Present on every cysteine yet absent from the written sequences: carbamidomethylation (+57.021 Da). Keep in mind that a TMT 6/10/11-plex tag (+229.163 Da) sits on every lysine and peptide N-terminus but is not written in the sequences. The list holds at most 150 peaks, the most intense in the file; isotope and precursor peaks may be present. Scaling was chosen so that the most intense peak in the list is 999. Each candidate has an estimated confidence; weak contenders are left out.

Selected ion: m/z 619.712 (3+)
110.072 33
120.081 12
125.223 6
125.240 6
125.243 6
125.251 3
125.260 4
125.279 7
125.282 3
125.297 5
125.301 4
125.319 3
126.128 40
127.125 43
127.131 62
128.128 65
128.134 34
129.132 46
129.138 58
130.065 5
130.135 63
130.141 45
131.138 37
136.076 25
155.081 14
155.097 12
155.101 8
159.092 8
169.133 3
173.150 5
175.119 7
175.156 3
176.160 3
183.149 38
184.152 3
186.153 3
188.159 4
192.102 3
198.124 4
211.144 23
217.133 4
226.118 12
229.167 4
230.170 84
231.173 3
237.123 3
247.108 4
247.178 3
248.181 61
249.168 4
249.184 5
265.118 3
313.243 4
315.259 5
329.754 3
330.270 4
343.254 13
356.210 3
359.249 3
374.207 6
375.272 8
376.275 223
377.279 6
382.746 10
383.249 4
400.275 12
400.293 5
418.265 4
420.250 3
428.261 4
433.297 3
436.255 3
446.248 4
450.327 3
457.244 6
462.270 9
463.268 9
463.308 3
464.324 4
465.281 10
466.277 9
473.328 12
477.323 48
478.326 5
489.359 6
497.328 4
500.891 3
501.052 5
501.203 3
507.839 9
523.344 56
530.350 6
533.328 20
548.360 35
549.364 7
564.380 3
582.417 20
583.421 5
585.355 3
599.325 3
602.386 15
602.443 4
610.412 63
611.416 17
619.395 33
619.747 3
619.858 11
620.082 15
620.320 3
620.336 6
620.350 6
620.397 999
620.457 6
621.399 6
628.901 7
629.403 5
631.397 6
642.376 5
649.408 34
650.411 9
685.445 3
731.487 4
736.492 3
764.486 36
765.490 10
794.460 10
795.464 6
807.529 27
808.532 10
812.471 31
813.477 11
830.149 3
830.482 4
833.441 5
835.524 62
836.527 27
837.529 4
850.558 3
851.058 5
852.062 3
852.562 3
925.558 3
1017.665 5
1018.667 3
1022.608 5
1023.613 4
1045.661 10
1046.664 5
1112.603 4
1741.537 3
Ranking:
1. LGPLPGAPIYTATK (confidence 99%)
Modifications: only the fixed ones | Elemental formula: C82[13C]8H147N17[15N]2O22 | Calculated mass: 1856.1177 Da | Explained intensity: 48% | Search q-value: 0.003 | Source protein: 15-hydroxyprostaglandin dehydrogenase [NAD(+)] (zgc:56585, A0A8C5B5R8) | Location: 224-237 | Species: Gadus morhua | Peptide ends: one end was not made by the enzyme
Ions assigned: 376.275 [y1] | 477.323 [y2] | 548.360 [y3] | 649.408 [y4] | 812.471 [y5] | 925.558 [y6] | 1022.608 [y7] | 343.254 [b1] | 400.275 [b2] | 497.328 [b3] | 610.412 [b4] | 764.486 [b6] | 835.524 [b7] | 1045.661 [b9] | 359.249 [y1-NH3] | 530.350 [y3-H2O] | 631.397 [y4-H2O] | 794.460 [y5-H2O] | 315.259 [a1] | 582.417 [a4] | 736.492 [a6] | 807.529 [a7] | 1017.665 [a9] | 155.081 [internal GP] | 183.149 [internal PL-CO] | 211.144 [internal PL] | 226.118 [internal PGA] | 237.123 [internal YT-CO] | 247.108 [internal YT-H2O] | 265.118 [internal YT] | 374.207 [internal PIY] | 436.255 [internal PLPGA] | 136.076 [immonium Y] | 230.170 [cleaved tag] | 126.128 [reporter ion] | 127.125 [reporter ion] | 127.131 [reporter ion] | 128.128 [reporter ion] | 128.134 [reporter ion] | 129.132 [reporter ion] | 129.138 [reporter ion] | 130.135 [reporter ion] | 130.141 [reporter ion] | 131.138 [reporter ion] | 184.152 [internal PL-CO isotope] | 231.173 [cleaved tag isotope] | 377.279 [y1 isotope] | 478.326 [y2 isotope] | 549.364 [y3 isotope] | 583.421 [a4 isotope] | 611.416 [b4 isotope] | 650.411 [y4 isotope] | 765.490 [b6 isotope] | 795.464 [y5-H2O isotope] | 808.532 [a7 isotope] | 813.477 [y5 isotope] | 836.527 [b7 isotope] | 837.529 [b7 2nd isotope] | 1018.667 [a9 isotope] | 1023.613 [y7 isotope] | 1046.664 [b9 isotope]

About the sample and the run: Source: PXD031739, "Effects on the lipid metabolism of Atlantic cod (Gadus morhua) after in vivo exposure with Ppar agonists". The biological source of the sample is Gadus morhua. Conditions of this sample: material: liver. Digestion protease: trypsin. Which instrument and fragmentation? Q Exactive and HCD.